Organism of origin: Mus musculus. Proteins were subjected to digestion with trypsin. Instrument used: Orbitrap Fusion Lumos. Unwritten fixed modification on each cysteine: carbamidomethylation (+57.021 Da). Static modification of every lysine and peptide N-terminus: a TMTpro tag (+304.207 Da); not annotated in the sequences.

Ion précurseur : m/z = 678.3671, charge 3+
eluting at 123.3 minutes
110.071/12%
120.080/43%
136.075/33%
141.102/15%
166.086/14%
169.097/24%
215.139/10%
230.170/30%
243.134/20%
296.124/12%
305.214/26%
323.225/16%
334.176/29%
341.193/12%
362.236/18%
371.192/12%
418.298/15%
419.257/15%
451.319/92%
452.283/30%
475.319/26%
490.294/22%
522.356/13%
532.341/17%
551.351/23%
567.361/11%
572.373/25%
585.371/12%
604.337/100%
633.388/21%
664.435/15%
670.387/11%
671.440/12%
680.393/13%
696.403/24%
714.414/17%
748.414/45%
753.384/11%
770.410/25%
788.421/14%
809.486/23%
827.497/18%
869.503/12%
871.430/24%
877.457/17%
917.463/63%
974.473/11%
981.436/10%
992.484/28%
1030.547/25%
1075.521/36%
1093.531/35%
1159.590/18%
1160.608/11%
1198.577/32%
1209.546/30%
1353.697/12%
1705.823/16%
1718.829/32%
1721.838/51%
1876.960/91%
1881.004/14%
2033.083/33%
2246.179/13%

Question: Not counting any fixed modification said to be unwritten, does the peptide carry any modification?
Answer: No reportable modification.

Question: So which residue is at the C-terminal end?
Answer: Phenylalanine (F)

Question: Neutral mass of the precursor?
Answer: In daltons, 2032.079, from (m/z − 1.00728) × 3.

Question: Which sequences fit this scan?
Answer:
* NANPSELEQIVLSPAF: secure, 99%

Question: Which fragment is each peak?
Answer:
F immonium: 120.080
y1: 166.086
cleaved tag: 305.214
y3: 334.176
int. LEQ: 371.192
b1: 419.257
b2: 490.294
b3: 604.337
b5-H2O: 770.410
b5: 788.421
b6: 917.463
b7: 1030.547
b8: 1159.590
p: 2033.083

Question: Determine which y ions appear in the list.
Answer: y1 and y3.

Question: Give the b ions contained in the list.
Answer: b1, b2, b3, b5, b6, b7 and b8.

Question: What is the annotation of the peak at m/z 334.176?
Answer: m/z 334.176 corresponds to y3, i.e. the last 3 residues (PAF), charge 1+.

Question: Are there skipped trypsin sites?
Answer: Missed cleavages: none.